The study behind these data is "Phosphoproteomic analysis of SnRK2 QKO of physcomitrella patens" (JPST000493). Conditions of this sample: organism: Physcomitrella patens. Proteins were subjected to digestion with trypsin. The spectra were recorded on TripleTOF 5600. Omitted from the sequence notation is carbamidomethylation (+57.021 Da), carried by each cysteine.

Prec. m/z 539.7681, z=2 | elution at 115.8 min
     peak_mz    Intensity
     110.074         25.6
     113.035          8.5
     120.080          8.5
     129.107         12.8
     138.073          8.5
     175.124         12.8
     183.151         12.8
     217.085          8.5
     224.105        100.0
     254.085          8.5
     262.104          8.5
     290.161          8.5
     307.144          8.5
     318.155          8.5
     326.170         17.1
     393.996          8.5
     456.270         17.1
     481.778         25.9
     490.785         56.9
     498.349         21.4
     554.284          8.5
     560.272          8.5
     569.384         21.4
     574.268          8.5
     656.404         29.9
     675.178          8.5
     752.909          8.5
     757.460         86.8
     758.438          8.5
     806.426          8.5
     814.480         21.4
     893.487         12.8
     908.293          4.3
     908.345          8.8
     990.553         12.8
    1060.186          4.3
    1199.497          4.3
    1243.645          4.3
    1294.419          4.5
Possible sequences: {"S[Phospho]PGTSAPLLR": 0.99}
Mods: phosphorylation on S1; Calculated monoisotopic mass: 1077.5220 Da; Share of listed intensity explained: 55%; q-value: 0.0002; Stretches of unproven order: P7-R10
Identified fragments: 224.105 [b3-H3PO4], 456.270 [y9 2+], 490.785 [precursor-H3PO4 2+], 498.349 [y4], 569.384 [y5], 656.404 [y6], 757.460 [y7], 806.426 [b9-H3PO4], 814.480 [y8]